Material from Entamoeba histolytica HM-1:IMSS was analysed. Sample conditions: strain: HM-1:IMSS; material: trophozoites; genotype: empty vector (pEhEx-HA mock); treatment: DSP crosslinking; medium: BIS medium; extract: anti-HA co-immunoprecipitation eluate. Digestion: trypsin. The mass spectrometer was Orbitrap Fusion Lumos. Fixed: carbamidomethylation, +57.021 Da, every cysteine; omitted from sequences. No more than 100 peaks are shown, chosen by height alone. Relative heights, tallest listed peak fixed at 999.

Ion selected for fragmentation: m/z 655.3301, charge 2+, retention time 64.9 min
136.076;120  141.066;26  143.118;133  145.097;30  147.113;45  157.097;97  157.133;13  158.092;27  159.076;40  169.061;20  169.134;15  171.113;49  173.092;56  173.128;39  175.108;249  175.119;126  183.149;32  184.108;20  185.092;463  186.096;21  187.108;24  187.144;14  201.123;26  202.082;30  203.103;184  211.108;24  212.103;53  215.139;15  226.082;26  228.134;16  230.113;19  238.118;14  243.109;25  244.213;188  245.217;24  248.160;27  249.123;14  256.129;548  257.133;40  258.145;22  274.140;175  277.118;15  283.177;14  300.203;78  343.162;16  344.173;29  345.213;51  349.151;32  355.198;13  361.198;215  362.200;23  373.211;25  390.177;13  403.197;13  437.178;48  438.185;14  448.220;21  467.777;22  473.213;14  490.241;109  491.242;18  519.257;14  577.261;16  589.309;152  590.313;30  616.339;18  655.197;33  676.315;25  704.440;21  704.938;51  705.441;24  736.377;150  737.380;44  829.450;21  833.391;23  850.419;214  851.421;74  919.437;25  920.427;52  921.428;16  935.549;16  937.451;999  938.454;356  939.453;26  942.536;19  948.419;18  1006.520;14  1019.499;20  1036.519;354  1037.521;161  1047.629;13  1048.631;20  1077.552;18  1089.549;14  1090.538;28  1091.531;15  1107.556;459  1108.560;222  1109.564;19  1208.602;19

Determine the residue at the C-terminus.
The residue is arginine (R).

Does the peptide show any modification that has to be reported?
No.

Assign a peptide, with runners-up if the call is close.
TTAVSNFVEWR
Confidence: near certain
Runners-up: none in contention

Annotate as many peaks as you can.
175.119: y1
361.198: y2
490.241: y3
589.309: y4
736.377: y5
850.419: y6
937.451: y7
1036.519: y8
1107.556: y9
1208.602: y10
203.103: b2
274.140: b3
373.211: b4
158.092: y1-NH3
344.173: y2-NH3
473.213: y3-NH3
833.391: y6-NH3
919.437: y7-H2O
920.427: y7-NH3
1019.499: y8-NH3
1089.549: y9-H2O
1090.538: y9-NH3
185.092: b2-H2O
256.129: b3-H2O
355.198: b4-H2O
175.108: a2
345.213: a4
143.118: internal-AV-CO
145.097: internal-TA-CO
171.113: internal-AV
173.092: internal-TA
187.108: internal-VS
202.082: internal-SN
258.145: internal-AVS
349.151: internal-SNF
448.220: internal-VSNF
186.096: b2-H2O 13C
257.133: b3-H2O 13C
362.200: y2 13C
491.242: y3 13C
590.313: y4 13C
737.380: y5 13C
851.421: y6 13C
921.428: y7-NH3 13C
938.454: y7 13C
939.453: y7 13C2
1037.521: y8 13C
1091.531: y9-NH3 13C
1108.560: y9 13C
1109.564: y9 13C2

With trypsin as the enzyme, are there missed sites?
No, none.

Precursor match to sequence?
The error is -0.5 ppm relative to the theoretical m/z of 655.3304.